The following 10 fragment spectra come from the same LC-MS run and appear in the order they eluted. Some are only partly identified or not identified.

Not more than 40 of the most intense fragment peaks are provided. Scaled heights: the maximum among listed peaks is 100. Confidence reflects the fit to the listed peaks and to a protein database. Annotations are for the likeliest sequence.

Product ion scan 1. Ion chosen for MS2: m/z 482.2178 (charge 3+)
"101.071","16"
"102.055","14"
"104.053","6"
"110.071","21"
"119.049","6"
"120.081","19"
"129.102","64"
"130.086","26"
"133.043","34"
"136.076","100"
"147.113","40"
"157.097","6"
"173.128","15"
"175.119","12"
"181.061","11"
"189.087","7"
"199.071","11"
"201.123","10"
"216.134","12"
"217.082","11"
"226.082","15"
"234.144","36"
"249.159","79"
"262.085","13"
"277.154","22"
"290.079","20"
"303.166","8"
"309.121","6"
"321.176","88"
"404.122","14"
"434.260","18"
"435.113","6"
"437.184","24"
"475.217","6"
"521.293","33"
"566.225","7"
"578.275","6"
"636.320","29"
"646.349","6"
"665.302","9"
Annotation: 147.11 y_1 +K; 234.14 y_2 +S; 321.18 y_3 +S; 434.26 y_4 +I; 521.29 y_5 +S; 636.32 y_6 +D; 277.15 b_2 +YI; 437.18 b_3 +C(cam); 566.23 b_4 +E; 129.10 y_1-H2O; 130.09 y_1-NH3; 216.13 y_2-H2O; 303.17 y_3-H2O; 249.16 a_2; 173.13 int. SI-CO; 201.12 int. SI; 262.09 int. C(cam)E-CO; 290.08 int. C(cam)E; 404.12 int. C(cam)EN; 101.07 Imm-Q; 102.06 Imm-E; 133.04 Imm-C(cam); 136.08 Imm-Y
Leading candidate: YIC(cam)ENQDSISSK with an M+1 precursor
Certainty: 85%

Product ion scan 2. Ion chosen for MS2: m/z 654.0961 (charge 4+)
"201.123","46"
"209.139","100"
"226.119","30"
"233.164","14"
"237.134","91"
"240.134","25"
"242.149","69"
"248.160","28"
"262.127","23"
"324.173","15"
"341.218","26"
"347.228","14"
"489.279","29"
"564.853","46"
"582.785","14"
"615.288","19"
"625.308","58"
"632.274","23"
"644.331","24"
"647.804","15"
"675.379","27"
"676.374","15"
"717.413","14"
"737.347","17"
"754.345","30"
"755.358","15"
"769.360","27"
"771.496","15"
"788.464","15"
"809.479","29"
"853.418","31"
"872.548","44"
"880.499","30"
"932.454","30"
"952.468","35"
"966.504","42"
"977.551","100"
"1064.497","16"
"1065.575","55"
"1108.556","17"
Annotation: 248.16 y_2 +TK; 347.23 y_3 +V; 809.48 y_7; 880.50 y_8 +A; 977.55 y_9 +P; 489.28 y_9++; 237.13 b_2 +HV; 324.17 b_3 +S; 615.29 b_6 +AYG; 769.36 b_8 +PG; 647.80 b_13++; 754.35 b_15++ +VN; 209.14 a_2; 201.12 int. LS
Leading candidate: HVSAYGPGLSHGMVNKPATFTIVTK with an M+1 precursor
Certainty: 85%

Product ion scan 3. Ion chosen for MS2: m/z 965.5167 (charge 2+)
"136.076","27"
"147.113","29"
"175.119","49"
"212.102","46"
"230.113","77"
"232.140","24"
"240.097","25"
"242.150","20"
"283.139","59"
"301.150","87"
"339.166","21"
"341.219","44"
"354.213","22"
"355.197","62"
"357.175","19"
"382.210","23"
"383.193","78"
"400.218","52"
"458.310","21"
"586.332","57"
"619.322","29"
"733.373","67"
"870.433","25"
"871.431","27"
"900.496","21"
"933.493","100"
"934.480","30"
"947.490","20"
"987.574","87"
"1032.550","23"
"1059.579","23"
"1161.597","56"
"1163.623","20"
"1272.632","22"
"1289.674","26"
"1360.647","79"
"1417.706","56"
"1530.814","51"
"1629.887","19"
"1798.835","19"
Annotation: 147.11 y_1 +K; 619.32 y_5; 733.37 y_6 +N; 933.49 y_8 +TV; 1032.55 y_9 +V; 1161.60 y_10 +Q(deam); 1289.67 y_11 +Q; 1417.71 y_12 +Q; 1530.81 y_13 +L; 1629.89 y_14 +V; 230.11 b_2 +QT; 301.15 b_3 +A; 400.22 b_4 +V; 1272.63 y_11-NH3; 212.10 b_2-H2O; 283.14 b_3-H2O; 382.21 b_4-H2O; 383.19 b_4-NH3; 242.15 int. LQ; 341.22 int. VLQ; 357.18 int. QQ(deam)V
Leading candidate: QTAVLQQQ(deam)VTVNTEELK
Certainty: 90%

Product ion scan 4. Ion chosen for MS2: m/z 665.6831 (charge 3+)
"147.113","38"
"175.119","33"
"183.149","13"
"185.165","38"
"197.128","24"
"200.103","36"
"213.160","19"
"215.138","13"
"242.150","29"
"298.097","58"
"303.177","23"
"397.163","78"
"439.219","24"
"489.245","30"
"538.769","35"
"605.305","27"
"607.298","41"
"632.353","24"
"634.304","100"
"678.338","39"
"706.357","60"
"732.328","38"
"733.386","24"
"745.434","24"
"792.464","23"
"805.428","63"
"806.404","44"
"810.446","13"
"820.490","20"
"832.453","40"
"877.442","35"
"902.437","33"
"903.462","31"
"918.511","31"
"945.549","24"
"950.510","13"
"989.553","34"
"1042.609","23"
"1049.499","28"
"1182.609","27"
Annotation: 147.11 y_1 +K; 605.31 y_5; 706.36 y_6 +T; 805.43 y_7 +V; 918.51 y_8 +L; 989.55 y_9 +A; 298.10 b_2 +C(cam)H; 397.16 b_3 +V; 607.30 b_5 +PL; 678.34 b_6 +A; 806.40 b_7 +Q; 877.44 b_8 +A; 439.22 b_8++; 538.77 b_10++ +QA; 185.17 int. LV-CO; 197.13 int. VP; 200.10 int. AQ; 213.16 int. LV
Leading candidate: C(cam)HVPLAQAQALVTSELEK with an M+1 precursor
Certainty: 90%

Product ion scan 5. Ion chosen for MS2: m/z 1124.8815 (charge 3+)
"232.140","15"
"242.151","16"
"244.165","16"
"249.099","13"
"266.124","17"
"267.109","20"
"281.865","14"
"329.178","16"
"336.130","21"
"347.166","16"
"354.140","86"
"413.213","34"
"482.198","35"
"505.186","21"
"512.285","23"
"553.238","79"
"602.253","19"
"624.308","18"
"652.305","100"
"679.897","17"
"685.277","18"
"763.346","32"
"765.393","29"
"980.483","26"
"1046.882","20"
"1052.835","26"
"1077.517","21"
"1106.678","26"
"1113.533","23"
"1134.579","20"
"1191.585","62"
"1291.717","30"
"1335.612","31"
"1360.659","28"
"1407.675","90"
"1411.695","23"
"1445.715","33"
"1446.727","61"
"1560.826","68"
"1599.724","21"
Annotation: 413.21 y_3 +HEK; 512.29 y_4 +V; 1077.52 y_9; 1191.59 y_11 +GG; 1360.66 y_24++; 1445.72 y_26++ +AV; 354.14 b_3 +SEH; 482.20 b_4 +Q; 553.24 b_5 +A; 652.31 b_6 +V; 765.39 b_7 +L; 980.48 b_9 +QS; 336.13 b_3-H2O; 624.31 a_6; 242.15 int. LQ; 249.10 int. EH-H2O; 266.12 int. HQ; 267.11 int. EH
Leading candidate: SEHQAVLQSLSQTIEC(cam)LQQGGHEEGLVHEK with an M+1 precursor
Certainty: 90%

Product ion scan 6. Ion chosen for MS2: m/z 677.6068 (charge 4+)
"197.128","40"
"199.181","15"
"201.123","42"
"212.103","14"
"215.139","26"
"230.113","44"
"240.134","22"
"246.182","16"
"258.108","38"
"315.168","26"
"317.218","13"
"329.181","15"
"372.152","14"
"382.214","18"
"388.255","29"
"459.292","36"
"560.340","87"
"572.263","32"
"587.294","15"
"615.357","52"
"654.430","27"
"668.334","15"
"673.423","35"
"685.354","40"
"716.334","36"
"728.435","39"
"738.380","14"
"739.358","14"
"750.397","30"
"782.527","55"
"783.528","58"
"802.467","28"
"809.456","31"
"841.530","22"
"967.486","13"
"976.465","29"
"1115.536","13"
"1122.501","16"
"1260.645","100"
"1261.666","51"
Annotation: 246.18 y_2 +VK; 317.22 y_3 +A; 388.26 y_4 +A; 459.29 y_5 +A; 560.34 y_6 +T; 673.42 y_7 +I; 802.47 y_8 +E; 1260.65 y_12; 750.40 y_21+++; 201.12 b_2 +SL; 329.18 b_3 +Q; 572.26 b_5 +EN; 685.35 b_6 +I; 976.47 b_9 +AYG; 738.38 b_7-H2O; 739.36 b_7-NH3; 197.13 int. LT-H2O; 212.10 int. TQ-H2O; 215.14 int. LT; 230.11 int. TQ; 258.11 int. QE; 315.17 int. TAAA; 372.15 int. QEN
Leading candidate: SLQENIAYGLTQKPTMEEITAAAVK with an M+1 precursor
Certainty: 90%

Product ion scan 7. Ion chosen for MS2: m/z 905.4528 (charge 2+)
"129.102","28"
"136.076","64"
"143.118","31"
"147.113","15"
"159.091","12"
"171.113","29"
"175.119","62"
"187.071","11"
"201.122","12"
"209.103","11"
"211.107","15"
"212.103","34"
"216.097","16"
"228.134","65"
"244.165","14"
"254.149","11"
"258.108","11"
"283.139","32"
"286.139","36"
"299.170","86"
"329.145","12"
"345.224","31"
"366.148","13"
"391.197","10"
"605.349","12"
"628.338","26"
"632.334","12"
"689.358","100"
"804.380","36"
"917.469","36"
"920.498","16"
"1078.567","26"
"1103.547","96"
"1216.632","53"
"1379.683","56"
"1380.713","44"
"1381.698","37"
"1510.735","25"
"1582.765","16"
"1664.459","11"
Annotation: 175.12 y_1 +R; 345.22 y_3 +GL; 632.33 y_6 +TGE; 689.36 y_7 +G; 804.38 y_8 +D; 917.47 y_9 +I; 1103.55 y_10 +W; 1216.63 y_11 +I; 1379.68 y_12 +Y; 1510.74 y_13 +M; 228.13 b_2 +VQ; 299.17 b_3 +A; 211.11 b_2-NH3; 143.12 int. GL-CO; 171.11 int. GL; 187.07 int. GE; 216.10 int. GTG; 286.14 int. IDG; 366.15 int. AMY; 136.08 Imm-Y; 159.09 Imm-W
Leading candidate: VQAMYIWIDGTGEGLR with an M+1 precursor
Certainty: 90%

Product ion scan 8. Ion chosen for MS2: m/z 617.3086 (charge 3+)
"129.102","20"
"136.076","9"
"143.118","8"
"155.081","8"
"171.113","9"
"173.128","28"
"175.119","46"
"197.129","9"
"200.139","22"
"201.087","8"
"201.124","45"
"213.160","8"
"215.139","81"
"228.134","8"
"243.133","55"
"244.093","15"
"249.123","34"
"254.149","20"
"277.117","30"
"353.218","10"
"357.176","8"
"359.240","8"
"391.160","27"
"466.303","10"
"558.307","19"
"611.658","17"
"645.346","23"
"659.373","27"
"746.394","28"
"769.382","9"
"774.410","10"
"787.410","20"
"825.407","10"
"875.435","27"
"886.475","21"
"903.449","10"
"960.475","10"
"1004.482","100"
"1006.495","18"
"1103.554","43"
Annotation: 175.12 y_1 +R; 645.35 y_5; 746.39 y_6 +T; 875.44 y_7 +E; 1004.48 y_8 +E; 1103.55 y_9 +V; 243.13 b_2 +LE; 215.14 a_2; 200.14 int. NL-CO; 213.16 int. LV; 228.13 int. NL; 244.09 int. EN; 249.12 int. EF-CO; 277.12 int. EF; 357.18 int. ENL; 391.16 int. FEN
Leading candidate: LEFENLVEETSHFVR with an M+1 precursor
Certainty: 90%

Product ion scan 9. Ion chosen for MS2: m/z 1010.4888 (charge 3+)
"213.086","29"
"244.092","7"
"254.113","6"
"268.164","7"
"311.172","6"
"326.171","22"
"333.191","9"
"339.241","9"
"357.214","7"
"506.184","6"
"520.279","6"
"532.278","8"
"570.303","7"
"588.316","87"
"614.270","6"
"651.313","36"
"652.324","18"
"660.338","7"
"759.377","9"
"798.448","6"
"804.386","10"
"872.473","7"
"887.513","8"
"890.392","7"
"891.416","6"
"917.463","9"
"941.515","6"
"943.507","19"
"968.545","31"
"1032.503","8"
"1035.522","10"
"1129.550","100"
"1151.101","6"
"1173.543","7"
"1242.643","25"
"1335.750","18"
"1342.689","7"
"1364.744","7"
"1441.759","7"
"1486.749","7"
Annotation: 333.19 y_2 +WK; 588.32 y_5 +PGT; 804.39 y_7 +SE; 917.46 y_8 +I; 1032.50 y_9 +D; 1129.55 y_10 +P; 1242.64 y_11 +I; 357.21 b_3 +KEV; 520.28 b_4 +Y; 651.31 b_5 +M; 1035.52 b_9; 570.30 y_5-H2O; 213.09 int. PD; 326.17 int. IPD; 532.28 int. PSSIF
Leading candidate: KEVYMPSSIFQ(deam)DDFVIPDISEPGTWK
Certainty: 50%
Also possible: KEVYMPSSIFQDDFVIPDISEPGTWK with an M+1 precursor (40%)
The 1 Da shift has two readings: isotope or deamidation.

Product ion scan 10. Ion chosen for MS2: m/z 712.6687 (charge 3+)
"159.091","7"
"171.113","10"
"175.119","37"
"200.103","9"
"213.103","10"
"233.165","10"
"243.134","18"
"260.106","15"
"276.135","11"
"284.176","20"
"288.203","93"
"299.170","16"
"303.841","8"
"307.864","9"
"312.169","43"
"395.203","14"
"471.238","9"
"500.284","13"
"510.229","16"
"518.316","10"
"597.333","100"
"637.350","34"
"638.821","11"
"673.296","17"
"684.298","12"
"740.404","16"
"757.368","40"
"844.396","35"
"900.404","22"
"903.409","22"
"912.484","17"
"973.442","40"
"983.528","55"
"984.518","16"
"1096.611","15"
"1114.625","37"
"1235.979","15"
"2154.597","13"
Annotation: 175.12 y_1 +R; 288.20 y_2 +L; 500.28 y_4 +PD; 597.33 y_5 +P; 299.17 y_5++; 757.37 y_6 +C(cam); 844.40 y_7 +S; 973.44 y_8 +E; 903.41 b_8; 200.10 int. QA; 243.13 int. EL; 260.11 int. MQ
Leading candidate: AMMQELQAFLESC(cam)PPDLR
Certainty: 90%

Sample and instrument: The sample was sourced from Homo sapiens. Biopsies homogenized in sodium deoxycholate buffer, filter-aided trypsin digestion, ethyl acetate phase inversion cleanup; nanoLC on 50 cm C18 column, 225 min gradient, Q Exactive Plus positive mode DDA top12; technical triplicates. Sample details: material: colon mucosa biopsy; clinical group: rheumatoid arthritis, gastrointestinal healthy; method: label-free LC-MS/MS, Q Exactive Plus, positive DDA. The sample was digested using trypsin. Fragmentation mode: HCD.